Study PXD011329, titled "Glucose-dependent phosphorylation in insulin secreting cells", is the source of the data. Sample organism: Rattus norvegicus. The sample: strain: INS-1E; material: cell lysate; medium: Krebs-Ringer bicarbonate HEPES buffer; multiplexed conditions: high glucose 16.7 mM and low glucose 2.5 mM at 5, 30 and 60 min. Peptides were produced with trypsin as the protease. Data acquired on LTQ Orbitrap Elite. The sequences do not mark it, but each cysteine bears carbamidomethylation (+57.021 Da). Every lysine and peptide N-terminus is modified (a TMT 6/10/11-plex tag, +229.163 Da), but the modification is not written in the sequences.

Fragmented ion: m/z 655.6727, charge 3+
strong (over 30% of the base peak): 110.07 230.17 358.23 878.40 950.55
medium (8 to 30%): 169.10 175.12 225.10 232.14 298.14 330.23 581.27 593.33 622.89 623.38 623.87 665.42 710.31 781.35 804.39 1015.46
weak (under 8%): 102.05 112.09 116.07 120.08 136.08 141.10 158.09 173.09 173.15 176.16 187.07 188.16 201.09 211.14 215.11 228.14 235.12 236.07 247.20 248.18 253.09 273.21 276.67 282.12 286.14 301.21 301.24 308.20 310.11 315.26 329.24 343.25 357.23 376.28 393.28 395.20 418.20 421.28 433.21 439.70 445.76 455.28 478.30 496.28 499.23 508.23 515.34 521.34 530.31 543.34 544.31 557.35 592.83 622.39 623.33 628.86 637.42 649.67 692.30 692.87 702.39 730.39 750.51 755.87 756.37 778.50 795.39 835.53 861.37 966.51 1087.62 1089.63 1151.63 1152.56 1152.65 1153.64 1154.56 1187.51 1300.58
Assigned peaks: 102.05 = E immonium, 110.07 = H immonium, 112.09 = R-NH3 immonium, 136.08 = Y immonium, 141.10 = internal-PA-CO, 158.09 = y1-NH3, 169.10 = internal-PA, 173.09 = internal-AE-CO, 175.12 = y1, 187.07 = internal-GE, 201.09 = internal-AE, 211.14 = internal-PL, 215.11 = y2-NH3, 225.10 = internal-DH-CO, 230.17 = tag ion, 232.14 = y2, 235.12 = internal-HP, 253.09 = internal-DH, 286.14 = internal-LGD, 298.14 = internal-PAE, 308.20 = internal-PPL, 310.11 = internal-GDH, 330.23 = a1, 358.23 = b1, 418.20 = y4, 421.28 = internal-PPLL, 439.70 = y8++, 455.28 = b2, 478.30 = internal-PPLLG, 496.28 = internal-PLLGD, 499.23 = y9-H2O++, 508.23 = y9++, 544.31 = b8++, 581.27 = y5, 592.83 = b9++, 593.33 = internal-PPLLGD, 637.42 = a4, 649.67 = p-H2O+++, 665.42 = b4, 692.30 = y6-H2O, 692.87 = b11++, 710.31 = y6, 750.51 = a5, 755.87 = y14++, 756.37 = y14++ isotope, 778.50 = b5, 781.35 = y7, 795.39 = y15-H2O++, 804.39 = y15++, 835.53 = b6, 861.37 = y8-NH3, 878.40 = y8, 950.55 = b7, 1015.46 = y9, 1087.62 = b8, 1187.51 = y11, 1300.58 = y12
Best candidate: QPPLLGDHPAEYGEGR - very high
PTMs: only the fixed ones
Chemical formula: C84[13C]4H134N23[15N]O27
Theoretical neutral mass: 1963.9955 Da
Matched intensity: 80%
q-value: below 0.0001
Precursor neutral mass: 1963.996 Da
Residues the ladder does not order: P3-L4, G13-E14